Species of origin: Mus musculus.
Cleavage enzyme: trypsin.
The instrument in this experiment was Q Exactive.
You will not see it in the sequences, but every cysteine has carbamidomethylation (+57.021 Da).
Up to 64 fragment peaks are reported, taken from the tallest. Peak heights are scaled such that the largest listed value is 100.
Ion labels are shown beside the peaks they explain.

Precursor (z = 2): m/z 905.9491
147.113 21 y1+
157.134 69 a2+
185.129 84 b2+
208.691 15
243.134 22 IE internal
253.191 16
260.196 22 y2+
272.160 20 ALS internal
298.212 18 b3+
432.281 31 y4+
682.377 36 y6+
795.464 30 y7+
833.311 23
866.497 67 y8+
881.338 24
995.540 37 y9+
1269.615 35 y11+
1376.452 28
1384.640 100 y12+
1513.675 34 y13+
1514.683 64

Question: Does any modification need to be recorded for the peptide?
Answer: No, nothing to report.

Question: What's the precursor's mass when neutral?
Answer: Neutral mass = 2 × (m/z − 1.00728) = 1809.884 Da.

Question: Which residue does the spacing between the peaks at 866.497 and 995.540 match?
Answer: For a gap of 129.043, the match is glutamate (E), with residue mass 129.043.

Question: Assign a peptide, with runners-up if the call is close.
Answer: ALIEDNCEALSYTAIK
Match probability: 99%

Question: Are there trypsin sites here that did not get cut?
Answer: No.

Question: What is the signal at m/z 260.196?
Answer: Peak m/z 260.196 -> y2+: the last 2 residues (IK), charge 1+.

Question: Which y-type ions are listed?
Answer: y1, y2, y4, y6, y7, y8, y9, y11, y12 and y13.